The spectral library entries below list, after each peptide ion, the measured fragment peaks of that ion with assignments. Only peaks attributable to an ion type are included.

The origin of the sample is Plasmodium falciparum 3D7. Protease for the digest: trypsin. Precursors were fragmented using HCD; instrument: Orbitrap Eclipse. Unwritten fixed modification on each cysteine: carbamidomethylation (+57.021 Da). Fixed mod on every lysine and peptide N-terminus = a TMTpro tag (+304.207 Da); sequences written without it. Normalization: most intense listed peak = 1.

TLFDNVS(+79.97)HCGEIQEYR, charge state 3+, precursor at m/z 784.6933
[
110.071	0.64 (imm. H)
120.081	0.42 (imm. F)
136.076	0.35 (imm. Y)
158.092	0.17 (y1-17)
175.119	0.48 (y1)
305.215	0.49 (cleaved tag)
321.156	0.19 (y2-17)
338.182	1.00 (y2)
347.102	0.20 (int CGE)
406.263	0.28 (b1)
467.225	0.17 (y3)
519.347	0.55 (b2)
595.284	0.26 (y4)
666.415	0.25 (b3)
708.368	0.41 (y5)
781.444	0.70 (b4)
894.432	0.80 (y7)
895.488	0.32 (b5)
1054.462	0.92 (y8)
1063.575	0.19 (b7-98)
1260.542	0.25 (y10-98)
1261.546	0.34 (y10-98 iso1)
]
Confidence in the match: 99%

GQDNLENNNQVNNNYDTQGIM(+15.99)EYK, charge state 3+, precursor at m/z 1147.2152
[
136.076	0.17 (imm. Y)
305.215	0.57 (cleaved tag)
343.136	0.14 (int NNN)
451.321	1.00 (y1)
490.295	0.18 (b2)
605.322	0.51 (b3)
614.384	0.38 (y2)
719.365	0.46 (b4)
743.427	0.22 (y3)
804.454	0.23 (a5)
826.464	0.37 (y4-64)
832.449	0.36 (b5)
890.460	0.17 (y4)
961.492	0.37 (b6)
996.569	0.31 (y6-64)
1060.568	0.18 (y6)
1075.533	0.14 (b7)
1189.579	0.12 (b8)
1303.623	0.12 (b9)
]
Confidence in the match: 99%

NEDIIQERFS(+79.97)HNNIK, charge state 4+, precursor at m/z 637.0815
[
110.071	0.13 (imm. H)
229.093	0.05 (int NN)
305.214	0.16 (cleaved tag)
419.257	0.14 (b1)
451.320	0.85 (y1)
548.300	0.17 (b2)
564.404	0.20 (y2)
590.634	0.08 (y11(3+))
590.969	0.12 (y11(3+) iso1)
651.853	0.05 (b8(2+))
663.327	1.00 (b3)
678.447	0.13 (y3)
759.898	0.13 (b10-98(2+))
776.411	0.40 (b4)
779.925	0.07 (y10-98(2+))
780.427	0.11 (y10-98(2+) iso1)
828.430	0.08 (b11-98(2+))
828.930	0.11 (b11-98(2+) iso1)
836.466	0.05 (y11-98(2+))
836.967	0.07 (y11-98(2+) iso1)
889.496	0.08 (b5)
]
Confidence in the match: 99%

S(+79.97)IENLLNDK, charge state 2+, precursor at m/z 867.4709
[
305.214	0.73 (cleaved tag)
451.320	1.00 (y1)
487.320	0.28 (b2-98)
566.347	0.27 (y2)
616.363	0.27 (b3-98)
680.390	0.42 (y3)
730.406	0.37 (b4-98)
793.474	0.35 (y4)
818.482	0.99 (p-98(2+))
843.490	0.42 (b5-98)
906.557	0.14 (y5)
956.573	0.26 (b6-98)
1020.600	0.12 (y6)
1070.621	0.12 (b7-98)
1185.643	0.31 (b8-98)
]
Confidence in the match: 99%